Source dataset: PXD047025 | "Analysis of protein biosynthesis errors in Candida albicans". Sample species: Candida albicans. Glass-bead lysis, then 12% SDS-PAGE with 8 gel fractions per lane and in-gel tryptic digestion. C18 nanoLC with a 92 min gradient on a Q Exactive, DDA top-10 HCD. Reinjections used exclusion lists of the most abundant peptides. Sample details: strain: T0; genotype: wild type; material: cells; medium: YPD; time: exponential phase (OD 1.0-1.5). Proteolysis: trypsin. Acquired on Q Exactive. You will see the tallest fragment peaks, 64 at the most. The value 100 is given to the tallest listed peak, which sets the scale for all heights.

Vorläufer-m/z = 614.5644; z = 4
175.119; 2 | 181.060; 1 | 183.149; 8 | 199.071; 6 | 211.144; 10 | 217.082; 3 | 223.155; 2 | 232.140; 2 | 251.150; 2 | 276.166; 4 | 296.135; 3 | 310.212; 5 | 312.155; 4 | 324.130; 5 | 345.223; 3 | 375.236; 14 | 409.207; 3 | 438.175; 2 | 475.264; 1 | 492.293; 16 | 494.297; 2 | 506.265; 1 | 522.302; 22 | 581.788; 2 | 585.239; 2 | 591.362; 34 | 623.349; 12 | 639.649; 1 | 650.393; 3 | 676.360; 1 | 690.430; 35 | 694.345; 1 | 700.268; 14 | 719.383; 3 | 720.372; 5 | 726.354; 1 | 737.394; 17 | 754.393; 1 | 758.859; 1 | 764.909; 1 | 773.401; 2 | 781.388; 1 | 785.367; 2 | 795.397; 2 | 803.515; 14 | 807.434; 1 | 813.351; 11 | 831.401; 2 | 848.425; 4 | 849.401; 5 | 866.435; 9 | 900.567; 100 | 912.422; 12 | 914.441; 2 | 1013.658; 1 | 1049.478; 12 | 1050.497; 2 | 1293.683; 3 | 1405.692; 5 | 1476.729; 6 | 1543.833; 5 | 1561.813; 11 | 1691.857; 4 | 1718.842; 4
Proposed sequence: H[+57.0215]EGGFDLVHIKDALENTFVTR
Probability correct: 0.35
Other contenders: HE[+57.0215]GGFDLVHIKDALENTFVTR (confidence 0.20); [+57.0215]-HEGGFDLVHIKDALENTFVTR (confidence 0.15); none of these (confidence 0.30)
Localization is not certain.
Precursor neutral mass: 2454.228 Da
Assignments, assuming the first: 175.119 y1 | 276.166 y2 | 375.236 y3 | 522.302 y4 | 623.349 y5 | 737.394 y6 | 866.435 y7 | 1293.683 y11 | 1543.833 y13 | 754.393 y20+++ | 324.130 b2 | 438.175 b4 | 585.239 b5 | 700.268 b6 | 813.351 b7 | 912.422 b8 | 1049.478 b9 | 581.788 b10++ | 1405.692 b12 | 1476.729 b13 | 795.397 b14++ | 1718.842 b15 | 694.345 b18+++ | 719.383 y6-H2O | 720.372 y6-NH3 | 848.425 y7-H2O | 849.401 y7-NH3 | 296.135 a2